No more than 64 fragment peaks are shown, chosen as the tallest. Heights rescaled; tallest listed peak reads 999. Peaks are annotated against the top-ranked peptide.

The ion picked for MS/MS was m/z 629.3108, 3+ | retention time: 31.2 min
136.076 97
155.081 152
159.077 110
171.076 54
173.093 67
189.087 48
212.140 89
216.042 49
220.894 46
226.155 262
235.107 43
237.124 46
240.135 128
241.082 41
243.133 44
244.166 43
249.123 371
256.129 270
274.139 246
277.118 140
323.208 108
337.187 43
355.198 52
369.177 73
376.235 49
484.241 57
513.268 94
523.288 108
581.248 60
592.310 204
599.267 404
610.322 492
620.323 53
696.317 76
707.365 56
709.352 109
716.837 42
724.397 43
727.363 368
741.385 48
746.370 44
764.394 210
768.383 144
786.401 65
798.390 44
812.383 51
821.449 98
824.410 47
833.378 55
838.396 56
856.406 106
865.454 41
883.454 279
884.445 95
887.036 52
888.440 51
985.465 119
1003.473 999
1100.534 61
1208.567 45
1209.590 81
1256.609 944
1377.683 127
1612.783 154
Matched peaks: y3 = 274.139 | y8 = 786.401 | y9 = 883.454 | b2 = 277.118 | b7 = 888.440 | b8 = 1003.473 | b9 = 1100.534 | b14 = 1612.783 | y2-H2O = 159.077 | y3-H2O = 256.129 | y8-H2O = 768.383 | b6-H2O = 741.385 | b8-H2O = 985.465 | b14-NH3²⁺ = 798.390 | a2 = 249.123 | int. PPK = 323.208 | int. EKP-H2O = 337.187 | int. EKP = 355.198 | int. PKEE = 484.241 | int. PKAES = 513.268 | int. PPKAE = 523.288 | int. PKEED = 599.267 | int. PPKAES = 610.322 | int. PKEEDP = 696.317
Possible peptides: {"FEKPKEEDPPKAESPGT": "90%"}
PTMs: none
Chemical formula: C83H128N20O30
Monoisotopic mass: 1884.9105 Da
Explained intensity: 51%
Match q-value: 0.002
Measured neutral mass: 1884.911 Da

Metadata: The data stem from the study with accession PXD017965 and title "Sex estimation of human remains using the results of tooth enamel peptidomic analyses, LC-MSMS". Species: Homo sapiens. Sample details: material: tooth enamel (archaeological remains). No protease was added before measurement. Recorded on Q Exactive.